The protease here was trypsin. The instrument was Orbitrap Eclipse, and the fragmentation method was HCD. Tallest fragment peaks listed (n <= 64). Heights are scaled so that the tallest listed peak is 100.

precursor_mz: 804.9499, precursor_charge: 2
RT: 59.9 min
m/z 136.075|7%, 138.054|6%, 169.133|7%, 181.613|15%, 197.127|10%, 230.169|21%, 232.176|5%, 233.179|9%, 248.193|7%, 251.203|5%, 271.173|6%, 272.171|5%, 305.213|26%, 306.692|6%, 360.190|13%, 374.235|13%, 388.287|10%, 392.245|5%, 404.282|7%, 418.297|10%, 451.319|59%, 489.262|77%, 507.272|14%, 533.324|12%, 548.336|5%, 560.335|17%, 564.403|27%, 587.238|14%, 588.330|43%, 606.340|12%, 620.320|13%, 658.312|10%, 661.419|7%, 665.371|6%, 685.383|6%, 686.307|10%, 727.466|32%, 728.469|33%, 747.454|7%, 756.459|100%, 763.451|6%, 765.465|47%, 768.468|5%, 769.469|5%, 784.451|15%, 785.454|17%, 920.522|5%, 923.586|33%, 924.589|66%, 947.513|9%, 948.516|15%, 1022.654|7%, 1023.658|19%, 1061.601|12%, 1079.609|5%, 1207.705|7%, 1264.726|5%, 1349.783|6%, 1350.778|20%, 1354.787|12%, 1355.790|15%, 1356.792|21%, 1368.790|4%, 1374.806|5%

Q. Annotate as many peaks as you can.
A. 451.319 is y1 +K(+304.21), 564.403 is y2 +L, 727.466 is y3 +Y, 923.586 is y5 +PV, 1022.654 is y6 +V, 587.238 is b2 +(+304.21)-S(+79.97)D, 686.307 is b3 +V, 560.335 is y7-H2O 2+, 489.262 is b2-H3PO4, 588.330 is b3-H3PO4, 685.383 is b4-H3PO4, 784.451 is b5-H3PO4, 947.513 is b6-H3PO4, 658.312 is a3, 360.190 is int PVY, 136.075 is imm(Y), 305.213 is tag ion

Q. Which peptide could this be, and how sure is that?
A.
1. (+304.21)-S(+79.97)DVPVYLK(+304.21) 99%

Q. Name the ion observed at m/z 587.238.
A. The peak at m/z 587.238 is assigned to b2, which represents the first 2 residues (SD), charge 1+.

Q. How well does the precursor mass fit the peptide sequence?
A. m/z calculated: 804.9483. Resulting error: +2.0 ppm.